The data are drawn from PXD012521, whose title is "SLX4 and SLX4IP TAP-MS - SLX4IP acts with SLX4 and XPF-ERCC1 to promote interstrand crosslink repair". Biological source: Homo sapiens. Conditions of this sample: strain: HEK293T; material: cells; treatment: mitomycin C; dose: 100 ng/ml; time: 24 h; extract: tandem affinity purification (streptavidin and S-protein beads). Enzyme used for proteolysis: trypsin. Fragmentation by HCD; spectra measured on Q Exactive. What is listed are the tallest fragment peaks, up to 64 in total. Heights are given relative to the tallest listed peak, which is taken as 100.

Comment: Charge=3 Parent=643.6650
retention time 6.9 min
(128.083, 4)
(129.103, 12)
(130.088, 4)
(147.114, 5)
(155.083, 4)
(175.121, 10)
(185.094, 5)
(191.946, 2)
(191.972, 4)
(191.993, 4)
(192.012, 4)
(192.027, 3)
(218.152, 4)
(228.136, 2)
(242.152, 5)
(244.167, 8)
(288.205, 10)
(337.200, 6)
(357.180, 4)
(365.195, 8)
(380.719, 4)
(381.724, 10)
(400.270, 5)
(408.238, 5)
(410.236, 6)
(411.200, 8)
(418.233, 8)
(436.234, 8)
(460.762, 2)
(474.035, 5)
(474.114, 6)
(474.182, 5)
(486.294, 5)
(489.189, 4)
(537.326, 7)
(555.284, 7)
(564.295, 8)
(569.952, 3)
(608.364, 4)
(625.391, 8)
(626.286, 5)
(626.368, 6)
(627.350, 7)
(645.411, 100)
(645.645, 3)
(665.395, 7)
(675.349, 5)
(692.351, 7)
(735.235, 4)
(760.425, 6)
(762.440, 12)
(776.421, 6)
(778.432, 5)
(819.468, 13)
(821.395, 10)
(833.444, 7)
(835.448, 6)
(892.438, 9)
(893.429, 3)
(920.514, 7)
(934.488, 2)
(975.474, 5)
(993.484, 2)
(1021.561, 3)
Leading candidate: no peptide assigned
Measured neutral mass: 1927.973 Da